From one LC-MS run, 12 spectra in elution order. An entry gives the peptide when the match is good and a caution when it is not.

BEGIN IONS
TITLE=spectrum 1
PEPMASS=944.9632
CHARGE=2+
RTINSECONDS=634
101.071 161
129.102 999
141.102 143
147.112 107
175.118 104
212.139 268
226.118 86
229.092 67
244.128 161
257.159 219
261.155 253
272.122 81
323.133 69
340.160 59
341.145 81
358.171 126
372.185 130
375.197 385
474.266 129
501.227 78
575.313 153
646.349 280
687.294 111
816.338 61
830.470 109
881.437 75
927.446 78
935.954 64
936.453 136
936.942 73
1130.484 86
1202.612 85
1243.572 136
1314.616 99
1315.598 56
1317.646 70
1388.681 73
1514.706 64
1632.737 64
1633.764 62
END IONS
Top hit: [+57.0215]-AKDEADEKDAIATVNNK (prob. 70%) or another sequence or form (prob. 30%)
Measured neutral mass: 1887.912 Da
Peaks accounted for: 101.07 -> a1+, 129.10 -> y1-H2O+, 147.11 -> y1+, 229.09 -> internal NN, 244.13 -> y2-NH3+, 257.16 -> b2+, 261.16 -> y2+, 358.17 -> y3-NH3+, 372.19 -> b3+, 375.20 -> y3+, 474.27 -> y4+, 501.23 -> b4+, 575.31 -> y5+, 646.35 -> y6+, 687.29 -> b6+, 816.34 -> b7+, 830.47 -> y8+, 935.95 -> p-H2O++, 936.45 -> p-NH3++, 1130.48 -> b10+, 1243.57 -> b11+, 1314.62 -> b12+, 1317.65 -> y12+, 1388.68 -> y13+, 1514.71 -> b14+

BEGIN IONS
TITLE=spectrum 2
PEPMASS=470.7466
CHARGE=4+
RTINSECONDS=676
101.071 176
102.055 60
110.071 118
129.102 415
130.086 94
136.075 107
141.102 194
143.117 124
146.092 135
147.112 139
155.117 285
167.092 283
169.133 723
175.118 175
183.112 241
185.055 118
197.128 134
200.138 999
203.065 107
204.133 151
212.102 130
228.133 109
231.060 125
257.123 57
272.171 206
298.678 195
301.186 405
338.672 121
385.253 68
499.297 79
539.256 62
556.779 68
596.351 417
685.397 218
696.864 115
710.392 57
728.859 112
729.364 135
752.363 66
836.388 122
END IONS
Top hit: NIPVGSTVH[+57.0215]NVEM[+15.9949]KPGK (prob. 30%) or another sequence or form (prob. 70%)
Measured neutral mass: 1878.957 Da
Peaks accounted for: 102.06 -> imm E, 110.07 -> imm H, 129.10 -> y1-H2O+, 130.09 -> y1-NH3+, 147.11 -> y1+, 200.14 -> a2+, 204.13 -> y2+, 228.13 -> b2+, 301.19 -> y3+, 556.78 -> y9++, 696.86 -> y13-CH4SO++, 728.86 -> y13++, 729.36 -> y13++ 13C

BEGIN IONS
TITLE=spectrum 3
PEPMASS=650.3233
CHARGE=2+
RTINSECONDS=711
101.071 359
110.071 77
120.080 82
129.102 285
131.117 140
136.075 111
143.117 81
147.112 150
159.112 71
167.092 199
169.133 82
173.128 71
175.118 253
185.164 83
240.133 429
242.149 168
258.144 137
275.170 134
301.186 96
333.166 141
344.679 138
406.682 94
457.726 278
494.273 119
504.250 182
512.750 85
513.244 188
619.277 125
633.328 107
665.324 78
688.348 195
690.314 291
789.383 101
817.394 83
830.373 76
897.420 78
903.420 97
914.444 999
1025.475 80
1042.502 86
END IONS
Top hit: GSLQPEH[+57.0215]TFAR (prob. 75%) or another sequence or form (prob. 25%)
Measured neutral mass: 1298.632 Da
Peaks accounted for: 101.07 -> imm Q, 110.07 -> imm H, 120.08 -> imm F, 175.12 -> y1+, 240.13 -> b3-H2O+, 242.15 -> internal LQ, 258.14 -> b3+, 344.68 -> y5++, 457.73 -> y7++, 494.27 -> y4+, 512.75 -> y8-H2O++, 513.24 -> y8-NH3++, 688.35 -> y5+, 817.39 -> y6+, 897.42 -> y7-NH3+, 914.44 -> y7+, 1025.48 -> y8-NH3+, 1042.50 -> y8+

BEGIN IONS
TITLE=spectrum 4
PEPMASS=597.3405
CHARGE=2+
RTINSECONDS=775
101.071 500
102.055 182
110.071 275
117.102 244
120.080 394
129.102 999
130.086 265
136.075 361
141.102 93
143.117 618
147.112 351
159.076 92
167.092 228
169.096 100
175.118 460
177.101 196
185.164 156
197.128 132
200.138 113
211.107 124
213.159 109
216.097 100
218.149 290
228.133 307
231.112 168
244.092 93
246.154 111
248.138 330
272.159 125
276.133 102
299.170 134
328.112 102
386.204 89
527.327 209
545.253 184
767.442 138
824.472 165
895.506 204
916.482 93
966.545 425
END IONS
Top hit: NLASTPRVHAK (prob. 85%) or another sequence or form (prob. 15%)
Molecular formula: C51H88N18O15
Measured neutral mass: 1192.666 Da
Peaks accounted for: 110.07 -> imm H, 129.10 -> y1-H2O+, 130.09 -> y1-NH3+, 147.11 -> y1+, 200.14 -> a2+, 211.11 -> b2-NH3+, 218.15 -> y2+, 228.13 -> b2+, 272.16 -> internal LAS, 299.17 -> b3+, 386.20 -> b4+, 895.51 -> y8+, 966.55 -> y9+

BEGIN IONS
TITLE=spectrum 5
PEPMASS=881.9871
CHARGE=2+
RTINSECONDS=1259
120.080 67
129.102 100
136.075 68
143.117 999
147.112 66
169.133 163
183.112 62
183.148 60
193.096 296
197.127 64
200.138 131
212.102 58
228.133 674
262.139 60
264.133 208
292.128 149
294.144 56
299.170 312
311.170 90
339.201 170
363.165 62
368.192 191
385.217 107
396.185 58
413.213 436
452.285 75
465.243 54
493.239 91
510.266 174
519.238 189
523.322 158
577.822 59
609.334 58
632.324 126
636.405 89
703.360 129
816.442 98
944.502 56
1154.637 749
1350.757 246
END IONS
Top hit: [+57.0215]-LGANPVPLQLAIGAEDK (prob. 65%) or another sequence or form (prob. 35%)
Measured neutral mass: 1761.960 Da
Peaks accounted for: 129.10 -> y1-H2O+, 143.12 -> a1+, 147.11 -> y1+, 169.13 -> internal PV-CO, 197.13 -> internal PV, 200.14 -> a2+, 212.10 -> internal NP, 228.13 -> b2+, 262.14 -> y2+, 299.17 -> b3+, 311.17 -> internal NPV, 339.20 -> internal PLQ, 385.22 -> a4+, 396.19 -> b4-NH3+, 413.21 -> b4+, 452.29 -> internal PLQL, 493.24 -> b5-NH3+, 510.27 -> b5+, 519.24 -> y5+, 523.32 -> internal PLQLA, 577.82 -> y11++, 609.33 -> b6+, 632.32 -> y6+, 636.41 -> internal PLQLAI, 703.36 -> y7+, 816.44 -> y8+, 944.50 -> y9+, 1154.64 -> y11+, 1350.76 -> y13+

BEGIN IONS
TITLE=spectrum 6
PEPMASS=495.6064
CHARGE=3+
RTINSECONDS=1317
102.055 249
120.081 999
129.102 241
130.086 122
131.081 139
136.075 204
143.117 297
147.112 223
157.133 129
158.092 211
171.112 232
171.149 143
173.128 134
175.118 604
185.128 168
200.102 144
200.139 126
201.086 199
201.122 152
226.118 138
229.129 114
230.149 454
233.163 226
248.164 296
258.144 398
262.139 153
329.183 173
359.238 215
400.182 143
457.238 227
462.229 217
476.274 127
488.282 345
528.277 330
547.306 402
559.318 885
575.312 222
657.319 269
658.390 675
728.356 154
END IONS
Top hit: [+57.0215]-TVAQAEAVVAELAR (prob. 65%) or another sequence or form (prob. 35%)
Measured neutral mass: 1483.797 Da
Peaks accounted for: 102.06 -> imm E, 131.08 -> a1+, 143.12 -> internal VA-CO, 157.13 -> internal LA-CO, 158.09 -> y1-NH3+, 171.11 -> internal VA, 175.12 -> y1+, 185.13 -> internal LA, 200.10 -> internal AQ, 201.09 -> internal AE, 229.13 -> y2-NH3+, 230.15 -> a2+, 258.14 -> b2+, 329.18 -> b3+, 359.24 -> y3+, 400.18 -> internal AQAE, 457.24 -> b4+, 488.28 -> y4+, 528.28 -> b5+, 559.32 -> y5+, 657.32 -> b6+, 658.39 -> y6+, 728.36 -> b7+

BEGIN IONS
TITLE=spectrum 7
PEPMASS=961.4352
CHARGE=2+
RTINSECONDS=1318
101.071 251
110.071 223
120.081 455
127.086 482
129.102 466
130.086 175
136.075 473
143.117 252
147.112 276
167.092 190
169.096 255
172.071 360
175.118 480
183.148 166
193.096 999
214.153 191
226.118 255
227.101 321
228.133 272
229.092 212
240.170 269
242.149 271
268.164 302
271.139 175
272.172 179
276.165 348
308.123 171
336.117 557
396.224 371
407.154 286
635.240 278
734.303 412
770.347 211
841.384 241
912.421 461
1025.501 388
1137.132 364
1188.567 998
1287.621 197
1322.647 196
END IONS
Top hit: [+57.0215]-YDANNVYLAAMYAETR (prob. 70%) or another sequence or form (prob. 30%)
Measured neutral mass: 1920.856 Da
Peaks accounted for: 136.08 -> imm Y, 175.12 -> y1+, 193.10 -> a1+, 229.09 -> internal NN, 276.17 -> y2+, 308.12 -> a2+, 336.12 -> b2+, 407.15 -> b3+, 635.24 -> b5+, 734.30 -> b6+, 770.35 -> y6+, 841.38 -> y7+, 912.42 -> y8+, 1025.50 -> y9+, 1188.57 -> y10+

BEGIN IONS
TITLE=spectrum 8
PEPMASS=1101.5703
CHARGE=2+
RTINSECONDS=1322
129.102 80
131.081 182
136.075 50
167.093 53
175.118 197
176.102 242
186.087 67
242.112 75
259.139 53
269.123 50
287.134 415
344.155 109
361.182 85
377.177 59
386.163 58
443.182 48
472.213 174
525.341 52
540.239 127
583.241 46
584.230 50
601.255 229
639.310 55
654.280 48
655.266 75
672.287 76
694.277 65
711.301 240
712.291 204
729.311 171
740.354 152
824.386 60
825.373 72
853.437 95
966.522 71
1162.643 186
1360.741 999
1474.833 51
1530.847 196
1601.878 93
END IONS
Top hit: [+57.0215]-TQGQEAGLPTPVIITVYSDR (prob. 30%) or another sequence or form (prob. 70%)
Measured neutral mass: 2201.126 Da
Peaks accounted for: 131.08 -> a1+, 136.08 -> imm Y, 175.12 -> y1+, 186.09 -> internal QG, 259.14 -> a2+, 269.12 -> b2-H2O+, 287.13 -> b2+, 344.16 -> b3+, 377.18 -> y3+, 386.16 -> internal GQEA, 472.21 -> b4+, 540.24 -> y4+, 583.24 -> b5-H2O+, 584.23 -> b5-NH3+, 601.26 -> b5+, 639.31 -> y5+, 654.28 -> b6-H2O+, 655.27 -> b6-NH3+, 672.29 -> b6+, 711.30 -> b7-H2O+, 712.29 -> b7-NH3+, 729.31 -> b7+, 740.35 -> y6+, 824.39 -> b8-H2O+, 825.37 -> b8-NH3+, 853.44 -> y7+, 966.52 -> y8+, 1162.64 -> y10+, 1360.74 -> y12+, 1530.85 -> y14+, 1601.88 -> y15+

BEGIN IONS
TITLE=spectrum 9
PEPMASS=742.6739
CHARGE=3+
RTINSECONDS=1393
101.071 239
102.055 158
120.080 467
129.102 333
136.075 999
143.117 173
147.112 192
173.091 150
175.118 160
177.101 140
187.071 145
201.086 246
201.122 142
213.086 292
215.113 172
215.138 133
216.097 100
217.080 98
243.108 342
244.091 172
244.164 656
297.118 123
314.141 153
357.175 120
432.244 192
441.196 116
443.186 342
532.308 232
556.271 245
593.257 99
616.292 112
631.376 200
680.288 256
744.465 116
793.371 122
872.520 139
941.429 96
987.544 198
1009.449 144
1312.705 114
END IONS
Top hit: AEGQQALDQLYSQ[+0.9840]LSSM[+15.9949]DPK (prob. 85%) or another sequence or form (prob. 15%)
Molecular formula: C93H148N24O37S
Measured neutral mass: 2225.000 Da
Peaks accounted for: 101.07 -> imm Q, 102.06 -> imm E, 129.10 -> y1-H2O+, 136.08 -> imm Y, 147.11 -> y1+, 173.09 -> a2+, 201.09 -> b2+, 244.16 -> y2+, 357.18 -> internal LDQ, 443.19 -> internal EGQQ, 593.26 -> y5+, 616.29 -> y6-CH4SO+, 680.29 -> y6+, 793.37 -> y7+, 941.43 -> b9+, 1009.45 -> y9+

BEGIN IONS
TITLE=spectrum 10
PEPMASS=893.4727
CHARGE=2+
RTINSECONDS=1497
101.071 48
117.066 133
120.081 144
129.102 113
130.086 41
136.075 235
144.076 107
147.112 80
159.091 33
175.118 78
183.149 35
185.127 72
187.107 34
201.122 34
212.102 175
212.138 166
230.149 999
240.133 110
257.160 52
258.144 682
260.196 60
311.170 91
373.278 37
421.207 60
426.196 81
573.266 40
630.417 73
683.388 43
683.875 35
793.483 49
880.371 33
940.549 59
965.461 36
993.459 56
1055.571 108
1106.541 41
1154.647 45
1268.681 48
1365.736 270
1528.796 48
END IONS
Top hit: [+57.0215]-SLYPNVDFYSGIILK (prob. 70%) or another sequence or form (prob. 30%)
Measured neutral mass: 1784.931 Da
Peaks accounted for: 117.07 -> a1+, 120.08 -> imm F, 129.10 -> y1-H2O+, 130.09 -> y1-NH3+, 136.08 -> imm Y, 147.11 -> y1+, 212.10 -> internal PN, 230.15 -> a2+, 240.13 -> b2-H2O+, 258.14 -> b2+, 260.20 -> y2+, 311.17 -> internal PNV, 373.28 -> y3+, 421.21 -> b3+, 426.20 -> internal PNVD, 573.27 -> internal PNVDF, 630.42 -> y6+, 793.48 -> y7+, 940.55 -> y8+, 993.46 -> b8+, 1055.57 -> y9+, 1154.65 -> y10+, 1268.68 -> y11+, 1365.74 -> y12+, 1528.80 -> y13+

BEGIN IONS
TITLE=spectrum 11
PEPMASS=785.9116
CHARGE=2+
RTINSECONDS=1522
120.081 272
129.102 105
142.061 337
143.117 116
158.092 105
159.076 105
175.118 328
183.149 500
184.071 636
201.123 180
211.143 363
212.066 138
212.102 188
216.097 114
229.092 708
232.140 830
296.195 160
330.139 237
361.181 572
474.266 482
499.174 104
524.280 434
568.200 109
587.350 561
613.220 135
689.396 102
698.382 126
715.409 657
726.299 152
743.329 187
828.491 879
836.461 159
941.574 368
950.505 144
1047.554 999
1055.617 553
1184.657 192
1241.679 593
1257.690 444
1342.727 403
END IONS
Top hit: no reliable match
Measured neutral mass: 1569.809 Da

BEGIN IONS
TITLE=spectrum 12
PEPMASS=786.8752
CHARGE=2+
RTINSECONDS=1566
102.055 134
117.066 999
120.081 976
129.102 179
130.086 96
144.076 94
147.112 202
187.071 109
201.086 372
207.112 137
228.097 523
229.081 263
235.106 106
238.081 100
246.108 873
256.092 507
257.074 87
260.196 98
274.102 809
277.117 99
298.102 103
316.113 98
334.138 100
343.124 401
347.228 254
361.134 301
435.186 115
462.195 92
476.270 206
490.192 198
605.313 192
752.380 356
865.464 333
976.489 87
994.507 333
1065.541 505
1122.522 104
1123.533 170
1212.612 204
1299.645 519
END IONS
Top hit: [+57.0215]-SESFAELFEESLK (prob. 65%) or SE[+57.0215]SFAELFEESLK (prob. 10%) or another sequence or form (prob. 25%)
Measured neutral mass: 1571.736 Da
Peaks accounted for for the leading candidate: 102.06 -> imm E, 117.07 -> a1+, 120.08 -> imm F, 129.10 -> y1-H2O+, 130.09 -> y1-NH3+, 147.11 -> y1+, 201.09 -> internal AE, 207.11 -> internal SF-CO, 235.11 -> internal SF, 246.11 -> a2+, 256.09 -> b2-H2O+, 260.20 -> y2+, 274.10 -> b2+, 277.12 -> internal FE, 343.12 -> b3-H2O+, 347.23 -> y3+, 361.13 -> b3+, 435.19 -> internal ESFA, 476.27 -> y4+, 490.19 -> b4-H2O+, 605.31 -> y5+, 752.38 -> y6+, 865.46 -> y7+, 976.49 -> y8-H2O+, 994.51 -> y8+, 1065.54 -> y9+, 1212.61 -> y10+, 1299.65 -> y11+

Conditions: Digestion: trypsin. Tandem mass spectra were obtained on Q Exactive HF by means of HCD fragmentation.